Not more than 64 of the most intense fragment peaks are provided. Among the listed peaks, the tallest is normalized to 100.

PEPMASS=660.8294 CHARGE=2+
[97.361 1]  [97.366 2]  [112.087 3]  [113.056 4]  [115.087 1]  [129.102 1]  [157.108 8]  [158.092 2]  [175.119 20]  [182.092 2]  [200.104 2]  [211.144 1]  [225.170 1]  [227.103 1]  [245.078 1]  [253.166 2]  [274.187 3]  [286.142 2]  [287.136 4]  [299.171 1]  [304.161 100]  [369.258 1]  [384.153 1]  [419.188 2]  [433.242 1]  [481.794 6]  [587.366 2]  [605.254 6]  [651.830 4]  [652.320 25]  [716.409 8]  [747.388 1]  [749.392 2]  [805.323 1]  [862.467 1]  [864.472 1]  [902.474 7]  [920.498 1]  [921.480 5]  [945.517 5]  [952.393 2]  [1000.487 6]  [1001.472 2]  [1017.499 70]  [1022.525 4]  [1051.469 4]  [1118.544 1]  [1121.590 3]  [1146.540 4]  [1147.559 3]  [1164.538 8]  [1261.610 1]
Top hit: RIVFAEGEDER
Assignment confidence: likely
Competing matches: RLVFAEGEDER, unlikely
Mass alone cannot separate the I and L versions.
Fragment matches under the best match: 112.087 is immonium R-NH3, 157.108 is y1-H2O, 158.092 is y1-NH3, 175.119 is y1, 245.078 is int(ED), 253.166 is b2-NH3, 287.136 is y2-NH3, 304.161 is y2, 369.258 is b3, 419.188 is y3, 587.366 is b5, 605.254 is y5, 651.830 is parent-H2O 2+, 652.320 is parent-NH3 2+, 716.409 is b6, 902.474 is b8, 952.393 is y8, 1017.499 is b9, 1051.469 is y9, 1118.544 is a10, 1146.540 is b10

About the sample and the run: Sample origin: Paracoccus denitrificans SD1. Recorded for this sample: material: cells. The enzyme used for digestion was trypsin. Acquisition details: instrument Orbitrap Exploris 480, fragmentation HCD.